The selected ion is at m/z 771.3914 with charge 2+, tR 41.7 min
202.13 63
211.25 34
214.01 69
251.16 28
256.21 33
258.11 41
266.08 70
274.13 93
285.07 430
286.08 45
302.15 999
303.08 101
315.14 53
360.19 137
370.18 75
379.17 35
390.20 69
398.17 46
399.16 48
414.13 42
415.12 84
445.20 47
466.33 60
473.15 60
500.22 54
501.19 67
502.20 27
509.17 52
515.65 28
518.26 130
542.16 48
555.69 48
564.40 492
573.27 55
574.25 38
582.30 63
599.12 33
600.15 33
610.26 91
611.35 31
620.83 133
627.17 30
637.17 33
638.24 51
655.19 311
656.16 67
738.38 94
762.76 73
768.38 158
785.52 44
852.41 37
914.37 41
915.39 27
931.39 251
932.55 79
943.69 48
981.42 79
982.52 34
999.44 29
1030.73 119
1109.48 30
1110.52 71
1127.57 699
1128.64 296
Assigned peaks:
y3 +NEK	390.20
y4 +Q	518.26
y5 +H	655.19
y6 +L	768.38
y7 +Y	931.39
y7++	466.33
y9 +PV	1127.57
y9++	564.40
y10++ +I	620.83
b2 +WD	302.15
b3 +I	415.12
b5 +PV	611.35
y2-H2O	258.11
y4-H2O	500.22
y4-NH3	501.19
y5-NH3	638.24
y7-NH3	914.37
y9-H2O	1109.48
y9-NH3	1110.52
a2	274.13
y4-NH3 isotope	502.20
y5 isotope	656.16
y7-NH3 isotope	915.39
y7 isotope	932.55
y9 isotope	1128.64
Best hit: WDIPVYLHQNEK (very strong, 99%)
Calculated monoisotopic mass: 1540.7674 Da; Intensity explained: 63%; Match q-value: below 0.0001; Species: Bacillus subtilis; Order not fixed by the main ion series: W1-D2, P4-V5, N10-K12

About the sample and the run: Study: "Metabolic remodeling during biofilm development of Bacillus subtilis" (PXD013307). Taxon: Bacillus subtilis subsp. subtilis NCIB 3610 = ATCC 6051 = DSM 10. Sample details: strain: NCIB 3610; material: pellicle biofilm cells; time: 28 h. The protease used was trypsin. The experiment used HCD for fragmentation. Fragments were measured at unit resolution, so match them within 0.5 m/z.